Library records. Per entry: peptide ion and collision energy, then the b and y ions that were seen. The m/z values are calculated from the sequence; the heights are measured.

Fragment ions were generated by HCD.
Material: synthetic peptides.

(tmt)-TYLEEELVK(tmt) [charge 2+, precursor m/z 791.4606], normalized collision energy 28
mz[331.22]=350 b1
mz[376.28]=999 y1
mz[475.34]=310 y2
mz[494.28]=350 b2
mz[588.43]=340 y3
mz[607.37]=360 b3
mz[717.47]=370 y4
mz[736.41]=470 b4
mz[846.51]=500 y5
mz[865.45]=340 b5
mz[975.56]=400 y6
mz[994.49]=440 b6
mz[1088.64]=300 y7
mz[1107.58]=490 b7
mz[1206.65]=519 b8
mz[1251.70]=350 y8

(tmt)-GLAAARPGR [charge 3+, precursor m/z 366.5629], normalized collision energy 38
mz[165.10]=130 y3++
mz[175.12]=490 y1
mz[232.14]=140 y2
mz[243.15]=60 y4++
mz[278.67]=40 y5++
mz[287.19]=390 b1
mz[314.19]=80 y6++
mz[329.19]=999 y3
mz[349.71]=140 y7++
mz[385.25]=80 b6++
mz[400.28]=709 b2
mz[406.25]=110 y8++
mz[471.31]=689 b3
mz[485.29]=10 y4
mz[542.35]=330 b4
mz[556.33]=20 y5
mz[613.39]=60 b5
mz[627.37]=30 y6
mz[698.41]=40 y7

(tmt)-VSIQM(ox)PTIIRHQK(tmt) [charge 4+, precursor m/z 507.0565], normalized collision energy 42
mz[321.20]=80 y3++
mz[329.24]=210 b1
mz[376.28]=220 y1
mz[399.25]=50 y4++
mz[416.27]=949 b2
mz[455.79]=140 y5++
mz[504.33]=160 y2
mz[512.33]=280 y6++
mz[529.35]=679 b3
mz[562.86]=290 y7++
mz[611.39]=999 y8++
mz[641.39]=180 y3
mz[657.41]=430 b4
mz[684.90]=20 y9++
mz[797.49]=10 y4
mz[804.45]=20 b5
mz[910.58]=10 y5

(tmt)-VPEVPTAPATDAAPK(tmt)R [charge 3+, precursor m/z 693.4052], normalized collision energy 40
mz[175.12]=400 y1
mz[315.22]=60 y3++
mz[329.24]=999 b1
mz[350.74]=40 y4++
mz[386.26]=559 y5++
mz[426.29]=20 b2
mz[443.77]=30 y6++
mz[494.29]=30 y7++
mz[529.81]=30 y8++
mz[555.33]=619 b3
mz[578.34]=470 y9++
mz[613.86]=200 y10++
mz[629.43]=180 y3
mz[654.40]=649 b4
mz[664.38]=70 y11++
mz[700.47]=90 y4
mz[712.91]=440 y12++
mz[762.44]=70 y13++
mz[771.50]=470 y5
mz[852.50]=100 b6
mz[875.49]=90 y15++
mz[886.53]=180 y6
mz[923.54]=110 b7
mz[987.58]=120 y7
mz[1058.62]=140 y8
mz[1155.67]=759 y9
mz[1226.71]=130 y10
mz[1327.75]=100 y11
mz[1424.81]=340 y12

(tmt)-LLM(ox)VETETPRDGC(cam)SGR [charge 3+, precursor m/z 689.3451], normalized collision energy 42
mz[175.12]=460 y1
mz[232.14]=90 y2
mz[319.17]=110 y3
mz[343.25]=839 b1
mz[404.18]=20 y7++
mz[452.71]=320 y8++
mz[456.34]=749 b2
mz[479.20]=50 y4
mz[503.23]=320 y9++
mz[536.22]=999 y5
mz[567.75]=160 y10++
mz[603.37]=220 b3
mz[618.28]=270 y11++
mz[651.25]=260 y6
mz[682.80]=40 y12++
mz[702.44]=70 b4
mz[732.33]=90 y13++
mz[862.39]=40 y15++
mz[904.41]=30 y8

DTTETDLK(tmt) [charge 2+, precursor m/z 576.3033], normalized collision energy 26
mz[217.08]=50 b2
mz[376.28]=639 y1
mz[447.17]=80 b4
mz[468.27]=220 y6++
mz[489.36]=430 y2
mz[548.22]=40 b5
mz[604.39]=589 y3
mz[663.25]=50 b6
mz[705.43]=999 y4
mz[834.48]=360 y5
mz[935.52]=70 y6